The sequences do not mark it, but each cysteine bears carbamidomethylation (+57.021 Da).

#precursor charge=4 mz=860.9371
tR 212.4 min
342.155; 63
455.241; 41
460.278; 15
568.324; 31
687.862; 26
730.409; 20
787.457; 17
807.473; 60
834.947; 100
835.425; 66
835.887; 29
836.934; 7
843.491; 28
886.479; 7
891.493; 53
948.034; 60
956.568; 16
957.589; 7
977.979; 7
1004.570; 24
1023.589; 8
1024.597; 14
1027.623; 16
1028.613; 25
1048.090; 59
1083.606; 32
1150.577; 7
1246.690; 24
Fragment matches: 342.155 -> b3+, 455.241 -> b4+, 460.278 -> y4+, 568.324 -> b5+, 687.862 -> b12++, 807.473 -> y7+, 836.934 -> b15++, 886.479 -> b16++, 1150.577 -> y10+
Sequence: GFHLLTSKPVMYIANVAEDGFDNNPHLDVVK - highly likely
Elemental formula: C156H238N40O46S
Intensity explained: 30%
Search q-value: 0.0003
Source protein: Ribosome-binding ATPase YchF (ychF, Q88PX9)
Position in protein: 195-225
Species: Pseudomonas putida
Order taken from the database: G1-H3, T6-Y12, I13-N15, A17-F21, D22-N24, P25-L27, D28-K31

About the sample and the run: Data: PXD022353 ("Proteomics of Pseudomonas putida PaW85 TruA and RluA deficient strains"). Source species: Pseudomonas putida KT2440. Conditions of this sample: strain: PaW85 (KT2440 isogenic); material: whole cells; genotype: truA deletion; medium: M9 glucose + casamino acids; time: mid-log phase. Enzyme used for proteolysis: trypsin. Instrument = LTQ Orbitrap XL.